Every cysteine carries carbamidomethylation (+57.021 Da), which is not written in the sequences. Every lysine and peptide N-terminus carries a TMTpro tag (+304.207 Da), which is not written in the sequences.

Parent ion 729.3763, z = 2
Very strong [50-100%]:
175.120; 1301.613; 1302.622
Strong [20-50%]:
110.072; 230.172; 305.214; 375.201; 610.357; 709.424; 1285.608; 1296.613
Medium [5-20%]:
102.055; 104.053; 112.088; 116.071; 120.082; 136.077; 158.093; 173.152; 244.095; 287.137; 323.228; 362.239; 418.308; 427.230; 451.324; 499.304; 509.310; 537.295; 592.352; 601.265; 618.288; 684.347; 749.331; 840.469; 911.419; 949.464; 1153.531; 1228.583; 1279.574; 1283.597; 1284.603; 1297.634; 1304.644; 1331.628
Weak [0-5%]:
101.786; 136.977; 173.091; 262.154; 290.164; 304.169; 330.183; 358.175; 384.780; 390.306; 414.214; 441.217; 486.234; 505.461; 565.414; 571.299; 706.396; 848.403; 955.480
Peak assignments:
175.12: y1 +R
375.20: y3 +AE
618.29: y5 +NE
749.33: y6 +M
848.40: y7 +V
362.24: b1 +G
509.31: b2 +F
610.36: b3 +T
709.42: b4 +V
840.47: b5 +M
158.09: y1-NH3
287.14: y2-NH3
358.18: y3-NH3
486.23: y4-H2O
601.27: y5-NH3
592.35: b3-H2O
102.06: E immonium
104.05: M immonium
112.09: R-NH3 immonium
120.08: F immonium
Peptide call: GFTVMNEAER
How sure: 99%
Not ruled out: n/a
Calculated mass: 1456.7305 Da
Intensity explained: 31%
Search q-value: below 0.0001
Protein: Choline-phosphate cytidylyltransferase B (Pcyt1b, Q811Q9)
Position in protein: 123-132
Taxon: Mus musculus
Observed mass: 1456.738 Da
Order taken from the database: N6-E7, A8-E9

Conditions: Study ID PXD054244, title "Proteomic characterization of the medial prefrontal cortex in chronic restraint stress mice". Sample organism: Mus musculus. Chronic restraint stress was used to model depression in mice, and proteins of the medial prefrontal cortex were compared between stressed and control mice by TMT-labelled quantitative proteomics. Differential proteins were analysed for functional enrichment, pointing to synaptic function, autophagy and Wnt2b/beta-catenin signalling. Recorded for this sample: material: medial prefrontal cortex. The protein sample was treated with trypsin for digestion. Instrument used: Orbitrap Fusion Lumos.